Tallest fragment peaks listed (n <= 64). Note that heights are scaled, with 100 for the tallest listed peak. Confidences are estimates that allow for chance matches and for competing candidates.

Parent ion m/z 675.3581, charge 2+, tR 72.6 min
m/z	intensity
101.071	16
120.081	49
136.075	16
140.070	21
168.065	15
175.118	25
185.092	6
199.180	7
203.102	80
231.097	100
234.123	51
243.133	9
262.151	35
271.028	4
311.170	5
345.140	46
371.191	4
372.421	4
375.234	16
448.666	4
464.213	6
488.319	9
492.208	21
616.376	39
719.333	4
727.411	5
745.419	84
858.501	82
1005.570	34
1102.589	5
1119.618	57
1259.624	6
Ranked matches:
1. TENFLEQLISR [0.99]
Mods: none
Monoisotopic mass: 1348.6987 Da
Precursor mass error: +2.2 ppm
Intensity explained: 83%
Bond coverage: 9 of 10
Precursor neutral mass: 1348.702 Da
Residues whose order the peaks leave open: T1-E2
Peak labels:
101.071	16	Q immonium
120.081	49	F immonium
136.075	16	none
140.070	21	none
168.065	15	none
175.118	25	y_1
185.092	6	none
199.180	7	none
203.102	80	a_2
231.097	100	b_2
234.123	51	none
243.133	9	internal-LE
262.151	35	y_2
271.028	4	none
311.170	5	none
345.140	46	b_3
371.191	4	internal-LEQ
372.421	4	none
375.234	16	y_3
448.666	4	none
464.213	6	a_4
488.319	9	y_4
492.208	21	b_4
616.376	39	y_5
719.333	4	none
727.411	5	y_6-H2O
745.419	84	y_6
858.501	82	y_7
1005.570	34	y_8
1102.589	5	y_9-NH3
1119.618	57	y_9
1259.624	6	none

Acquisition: The digestion used trypsin. MS instrument: Q Exactive HF.